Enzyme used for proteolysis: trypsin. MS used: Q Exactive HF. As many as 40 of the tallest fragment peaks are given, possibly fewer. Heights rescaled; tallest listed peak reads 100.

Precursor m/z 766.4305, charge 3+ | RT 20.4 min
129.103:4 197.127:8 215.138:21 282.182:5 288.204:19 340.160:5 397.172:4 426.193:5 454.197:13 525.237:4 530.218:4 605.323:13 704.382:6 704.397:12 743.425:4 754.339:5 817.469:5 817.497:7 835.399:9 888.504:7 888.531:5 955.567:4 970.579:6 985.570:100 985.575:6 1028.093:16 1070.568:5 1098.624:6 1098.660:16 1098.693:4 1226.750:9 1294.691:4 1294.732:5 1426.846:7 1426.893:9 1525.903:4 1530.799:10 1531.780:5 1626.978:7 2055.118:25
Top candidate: EIDGGAQTVSLKLPAIVTTDLR
Est. probability: 0.99
PTMs: none
Molecular formula: C100H173N27O34
Cleavages seen: 13 of 21
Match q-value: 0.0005
Neutral mass: 2296.270 Da
Annotation: 288.204 (y2 +LR), 605.323 (y5 +TTD), 704.397 (y6 +V), 817.469 (y7 +I), 888.504 (y8 +A), 985.570 (y9 +P), 1098.660 (y10 +L), 1226.750 (y11 +K), 1426.846 (y13 +SL), 1525.903 (y14 +V), 1626.978 (y15 +T), 970.579 (y19^2), 2055.118 (y20 +D), 1028.093 (y20^2), 397.172 (b4-H2O), 454.197 (b5-H2O), 525.237 (b6-H2O), 754.339 (b8-H2O), 1294.691 (b13-H2O), 215.138 (a2), 282.182 (internal LPA)